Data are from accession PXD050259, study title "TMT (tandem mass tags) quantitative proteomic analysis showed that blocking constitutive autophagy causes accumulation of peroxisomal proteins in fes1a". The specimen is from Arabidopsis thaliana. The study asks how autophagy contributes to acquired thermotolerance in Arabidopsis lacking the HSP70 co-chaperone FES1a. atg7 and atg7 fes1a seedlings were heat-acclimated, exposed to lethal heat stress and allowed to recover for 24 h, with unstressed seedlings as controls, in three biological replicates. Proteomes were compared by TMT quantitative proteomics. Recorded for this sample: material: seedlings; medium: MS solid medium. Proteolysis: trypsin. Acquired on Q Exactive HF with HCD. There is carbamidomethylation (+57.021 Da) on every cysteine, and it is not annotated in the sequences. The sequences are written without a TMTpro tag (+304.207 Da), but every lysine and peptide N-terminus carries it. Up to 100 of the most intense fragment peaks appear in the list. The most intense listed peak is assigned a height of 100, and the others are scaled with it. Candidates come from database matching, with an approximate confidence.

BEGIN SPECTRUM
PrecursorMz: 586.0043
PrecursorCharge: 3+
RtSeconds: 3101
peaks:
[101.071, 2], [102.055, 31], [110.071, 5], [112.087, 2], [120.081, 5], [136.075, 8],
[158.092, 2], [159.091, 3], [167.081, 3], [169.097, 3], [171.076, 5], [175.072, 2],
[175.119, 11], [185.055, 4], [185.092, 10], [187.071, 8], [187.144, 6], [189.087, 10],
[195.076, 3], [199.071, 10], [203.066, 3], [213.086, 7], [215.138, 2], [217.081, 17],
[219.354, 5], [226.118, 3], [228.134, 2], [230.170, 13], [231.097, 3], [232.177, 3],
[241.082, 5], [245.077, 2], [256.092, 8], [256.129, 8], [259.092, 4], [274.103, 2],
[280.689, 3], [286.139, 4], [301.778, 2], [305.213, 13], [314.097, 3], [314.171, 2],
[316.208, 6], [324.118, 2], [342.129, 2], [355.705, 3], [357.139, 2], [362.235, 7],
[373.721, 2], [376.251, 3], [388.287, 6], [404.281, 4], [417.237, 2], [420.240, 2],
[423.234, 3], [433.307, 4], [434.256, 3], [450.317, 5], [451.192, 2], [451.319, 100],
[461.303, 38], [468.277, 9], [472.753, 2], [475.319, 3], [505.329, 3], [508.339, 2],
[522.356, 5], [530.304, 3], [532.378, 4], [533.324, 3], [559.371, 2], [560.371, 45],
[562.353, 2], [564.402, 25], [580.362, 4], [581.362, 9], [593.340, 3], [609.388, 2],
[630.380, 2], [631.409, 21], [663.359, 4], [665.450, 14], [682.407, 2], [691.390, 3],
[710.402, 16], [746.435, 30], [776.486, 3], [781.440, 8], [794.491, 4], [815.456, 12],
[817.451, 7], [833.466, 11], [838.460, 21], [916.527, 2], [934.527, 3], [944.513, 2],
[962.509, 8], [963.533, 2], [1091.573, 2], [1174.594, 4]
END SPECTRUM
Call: GVVADSEETIK (confident)
Modified residues: only the fixed ones; Calculated mass: 1754.9911 Da; Mass error: -0.0 ppm; Matched intensity: 63%; Bond coverage: 10 of 10; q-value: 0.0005; Measured neutral mass: 1754.991 Da; Residues whose order the peaks leave open: none
Interpreted peaks: 102.055 immonium E | 175.072 internal DS-CO | 185.055 internal DS-H2O | 187.071 internal AD | 187.144 internal TI-CO | 189.087 internal SE-CO | 199.071 internal SE-H2O | 203.066 internal DS | 213.086 internal ET-H2O | 215.138 internal TI | 217.081 internal SE | 231.097 internal ET | 241.082 internal EE-H2O | 256.092 internal ADS-H2O | 259.092 internal EE | 274.103 internal ADS | 286.139 internal VAD | 305.213 tag ion | 362.235 b1 | 433.307 a2 | 451.319 y1 | 461.303 b2 | 532.378 a3 | 560.371 b3 | 564.402 y2 | 631.409 b4 | 665.450 y3 | 746.435 b5 | 776.486 y4-H2O | 794.491 y4 | 815.456 b6-H2O | 833.466 b6 | 962.509 b7 | 1174.594 b9-H2O